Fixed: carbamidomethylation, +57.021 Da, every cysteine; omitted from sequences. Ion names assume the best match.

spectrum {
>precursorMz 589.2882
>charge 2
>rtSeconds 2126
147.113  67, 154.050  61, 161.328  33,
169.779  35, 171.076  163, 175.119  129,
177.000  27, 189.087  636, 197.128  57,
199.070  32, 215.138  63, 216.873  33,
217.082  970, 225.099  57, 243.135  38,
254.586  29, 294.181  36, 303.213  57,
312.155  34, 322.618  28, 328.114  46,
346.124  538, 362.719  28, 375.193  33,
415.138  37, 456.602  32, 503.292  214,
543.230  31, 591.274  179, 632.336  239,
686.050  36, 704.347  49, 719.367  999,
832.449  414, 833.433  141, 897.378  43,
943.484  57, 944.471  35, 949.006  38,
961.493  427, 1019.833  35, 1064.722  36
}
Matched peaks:
- y1, 147.113
- a2, 189.087
- b2-H2O, 199.070
- int(EL-CO), 215.138
- b2, 217.082
- int(EL), 243.135
- y2, 303.213
- b3-H2O, 328.114
- b3, 346.124
- y4, 503.292
- y5, 632.336
- y6, 719.367
- y7, 832.449
- y8-H2O, 943.484
- y8-NH3, 944.471
- y8, 961.493
Call: SEELSEAERK (99%)
Elemental formula: C47H80N14O21
Error: -0.3 ppm
Backbone bonds with an ion: 7 of 9
Protein match: Cytoglobin (CYGB, Q8WWM9)
Residues: 16-25
Neutral mass: 1176.562 Da

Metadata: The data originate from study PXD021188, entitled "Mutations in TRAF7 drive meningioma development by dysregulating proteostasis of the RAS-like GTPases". Sample source (organism): Homo sapiens. Sample details: material: primary meningeal cells; extract: tryptic digest, total proteome. Proteins were subjected to digestion with trypsin. Instrument | Q Exactive HF.